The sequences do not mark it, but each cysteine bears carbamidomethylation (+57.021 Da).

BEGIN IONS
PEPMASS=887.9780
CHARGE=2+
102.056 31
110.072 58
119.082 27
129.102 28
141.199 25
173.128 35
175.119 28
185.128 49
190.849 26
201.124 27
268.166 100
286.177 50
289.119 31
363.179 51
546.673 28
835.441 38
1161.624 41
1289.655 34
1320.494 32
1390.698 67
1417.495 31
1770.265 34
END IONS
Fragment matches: 175.12 y1, 363.18 y3, 1161.62 y11, 1289.66 y12, 1390.70 y13, 185.13 b2, 286.18 b3, 268.17 b3-H2O, 173.13 internal TV-CO, 201.12 internal TV
Best candidate: IATVTQSSLGNLQVGMR
Assignment confidence: probable
Elemental formula: C74H131N23O25S
Calculated monoisotopic mass: 1773.9407 Da
Error: +0.4 ppm
Explained intensity: 55%
Bond coverage: 7 of 16
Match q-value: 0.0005
Protein's organism: Cupriavidus necator

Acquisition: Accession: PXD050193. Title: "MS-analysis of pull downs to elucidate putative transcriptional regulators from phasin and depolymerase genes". Source species: Cupriavidus necator H16. Experimental condition: strain: Re2058/pCB113 (derived from H16); material: promoter pull-down eluate from crude protein extract; medium: mineral salts medium with canola oil and urea; treatment: promoter DNA pull-down. The enzyme used for digestion was trypsin. Spectra from Q Exactive HF. Peaks come from MaxQuant's processed lists, in which most multiply charged fragments are given as 1+.